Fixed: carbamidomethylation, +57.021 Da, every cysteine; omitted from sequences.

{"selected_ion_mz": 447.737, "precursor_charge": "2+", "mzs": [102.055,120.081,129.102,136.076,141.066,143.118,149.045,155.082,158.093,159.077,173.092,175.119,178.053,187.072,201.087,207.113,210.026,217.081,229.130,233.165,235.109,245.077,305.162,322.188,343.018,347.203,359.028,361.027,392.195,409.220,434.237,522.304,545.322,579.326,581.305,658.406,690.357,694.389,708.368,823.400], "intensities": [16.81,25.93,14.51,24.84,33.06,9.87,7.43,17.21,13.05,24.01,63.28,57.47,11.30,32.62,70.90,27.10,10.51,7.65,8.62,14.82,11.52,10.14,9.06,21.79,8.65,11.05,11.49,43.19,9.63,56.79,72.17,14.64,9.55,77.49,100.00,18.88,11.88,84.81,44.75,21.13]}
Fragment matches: imm. E 102.055 | imm. F 120.081 | y1-NH3 158.093 | a2 173.092 | y1 175.119 | b2 201.087 | internal FS-CO 207.113 | y2-NH3 229.130 | internal FS 235.109 | y3 347.203 | y4 434.237 | y5 581.305 | y6 694.389
Suggested sequence: AELFSTAR - almost certain, 99%
Modifications: none
Molecular formula: C39H63N11O13
Monoisotopic mass: 893.4607 Da
Share of listed intensity explained: 49%
Backbone bonds with an ion: 5 of 7
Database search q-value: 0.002
Protein match: Replication factor C subunit 1 (Rfc1, P35601)
Species: Mus musculus
Measured neutral mass: 893.459 Da
Residues whose order the peaks leave open: A1-E2, T6-A7

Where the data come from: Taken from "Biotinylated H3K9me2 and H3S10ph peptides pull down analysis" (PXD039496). The sample was sourced from Mus musculus. Sample conditions: strain: EGFP-SSC cell line; material: spermatogonial stem cell lysate; time: 48 h differentiation co-culture; extract: biotin-streptavidin peptide pull-down, on-bead digest. The protease used was trypsin. Spectra from Orbitrap Fusion Lumos. These are deconvoluted peaks, so an ion of higher charge, the precursor included, can appear at its 1+ m/z.